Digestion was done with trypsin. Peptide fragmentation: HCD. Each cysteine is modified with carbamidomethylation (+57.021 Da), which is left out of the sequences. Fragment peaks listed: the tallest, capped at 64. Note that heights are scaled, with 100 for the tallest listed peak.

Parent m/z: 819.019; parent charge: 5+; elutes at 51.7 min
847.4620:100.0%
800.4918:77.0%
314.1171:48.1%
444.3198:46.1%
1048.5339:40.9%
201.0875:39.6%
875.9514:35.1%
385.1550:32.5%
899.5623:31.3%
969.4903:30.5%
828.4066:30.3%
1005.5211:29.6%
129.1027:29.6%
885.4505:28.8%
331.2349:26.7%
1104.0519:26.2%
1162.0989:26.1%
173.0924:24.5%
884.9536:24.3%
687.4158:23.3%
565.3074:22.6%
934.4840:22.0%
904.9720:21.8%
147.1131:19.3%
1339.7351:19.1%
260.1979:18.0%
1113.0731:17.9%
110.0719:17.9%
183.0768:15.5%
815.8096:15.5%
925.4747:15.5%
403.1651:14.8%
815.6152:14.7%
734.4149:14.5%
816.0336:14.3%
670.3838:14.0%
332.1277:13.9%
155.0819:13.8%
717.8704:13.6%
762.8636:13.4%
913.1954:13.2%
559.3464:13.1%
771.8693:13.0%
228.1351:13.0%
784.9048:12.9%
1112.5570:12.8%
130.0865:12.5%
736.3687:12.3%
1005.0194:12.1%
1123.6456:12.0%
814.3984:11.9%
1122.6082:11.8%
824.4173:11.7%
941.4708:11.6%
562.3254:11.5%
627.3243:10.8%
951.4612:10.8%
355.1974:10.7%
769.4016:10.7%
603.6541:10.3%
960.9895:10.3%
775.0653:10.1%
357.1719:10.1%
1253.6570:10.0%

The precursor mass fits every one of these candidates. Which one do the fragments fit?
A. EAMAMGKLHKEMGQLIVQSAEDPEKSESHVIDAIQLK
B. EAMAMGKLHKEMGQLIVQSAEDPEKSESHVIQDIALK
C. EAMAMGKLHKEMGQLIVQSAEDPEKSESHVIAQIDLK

B = EAMAMGKLHKEMGQLIVQSAEDPEKSESHVIQDIALK. Matched fragment ions of the b and y series: 26 for A, 29 for B and 26 for C.

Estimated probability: 99%
Interpreted peaks:
110.0719: immonium H
129.1027: y1-H2O
130.0865: y1-NH3
147.1131: y1
173.0924: a2
183.0768: b2-H2O
201.0875: b2
228.1351: internal-VQ
260.1979: y2
314.1171: b3-H2O
331.2349: y3
332.1277: b3
355.1974: internal-PEK
385.1550: b4-H2O
403.1651: b4
444.3198: y4
559.3464: y5
562.3254: y10(2+)
565.3074: y15(3+)
603.6541: y16(3+)
670.3838: y6-NH3
687.4158: y6
734.4149: y13(2+)
762.8636: b14-H2O(2+)
771.8693: b14(2+)
775.0653: y21(3+)
800.4918: y7
814.3984: b8-H2O
815.6152: prec-NH3(5+)
815.8096: prec-NH3(5+)+i
828.4066: b15(2+)
847.4620: y15(2+)
875.9514: b16-H2O(2+)
884.9536: b16(2+)
885.4505: b16(2+)+i
899.5623: y8
904.9720: y16(2+)
925.4747: b17-H2O(2+)
934.4840: b17(2+)
951.4612: b9-H2O
960.9895: y17-NH3(2+)
969.4903: y17(2+)
1005.0194: y18(2+)
1048.5339: y19(2+)
1104.0519: y20-NH3(2+)
1112.5570: y20(2+)
1123.6456: y10
1162.0989: y21(2+)
1339.7351: y12